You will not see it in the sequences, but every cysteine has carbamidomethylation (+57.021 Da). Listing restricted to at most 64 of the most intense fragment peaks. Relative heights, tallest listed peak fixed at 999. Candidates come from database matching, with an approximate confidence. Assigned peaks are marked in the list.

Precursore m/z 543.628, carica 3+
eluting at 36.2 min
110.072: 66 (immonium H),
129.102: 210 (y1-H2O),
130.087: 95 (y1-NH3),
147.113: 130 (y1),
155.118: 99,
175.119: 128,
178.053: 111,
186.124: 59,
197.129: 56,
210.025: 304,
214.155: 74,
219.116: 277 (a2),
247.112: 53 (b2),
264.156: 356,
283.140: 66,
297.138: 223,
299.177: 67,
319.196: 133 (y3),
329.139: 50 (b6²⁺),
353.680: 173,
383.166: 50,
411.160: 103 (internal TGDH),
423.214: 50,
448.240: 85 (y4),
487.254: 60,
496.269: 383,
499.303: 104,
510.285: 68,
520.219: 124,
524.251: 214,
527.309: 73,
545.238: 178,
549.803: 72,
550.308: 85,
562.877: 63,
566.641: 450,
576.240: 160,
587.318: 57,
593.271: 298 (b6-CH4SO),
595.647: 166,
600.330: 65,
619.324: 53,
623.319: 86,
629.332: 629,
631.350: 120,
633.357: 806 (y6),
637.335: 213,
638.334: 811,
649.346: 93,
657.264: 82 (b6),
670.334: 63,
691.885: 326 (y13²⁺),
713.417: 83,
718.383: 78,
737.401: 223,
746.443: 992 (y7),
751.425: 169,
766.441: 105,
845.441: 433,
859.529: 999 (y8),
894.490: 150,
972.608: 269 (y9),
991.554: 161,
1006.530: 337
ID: M[+15.9949]VTGDHLLIGKETAK (99%)
Mods: oxidation on M1
Chemical formula: C70H121N19O23S
Calculated monoisotopic mass: 1627.8603 Da
Bonds covered: 8 of 14
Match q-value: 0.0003
Taxon: Chlamydomonas reinhardtii

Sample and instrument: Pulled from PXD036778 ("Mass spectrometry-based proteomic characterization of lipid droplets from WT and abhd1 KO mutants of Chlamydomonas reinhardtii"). organism=Chlamydomonas reinhardtii. Recorded for this sample: material: isolated lipid droplets; treatment: nitrogen starvation; genotype: abhd1-2 knockout. Digestion of the proteins employed trypsin. Acquired on Q Exactive HF.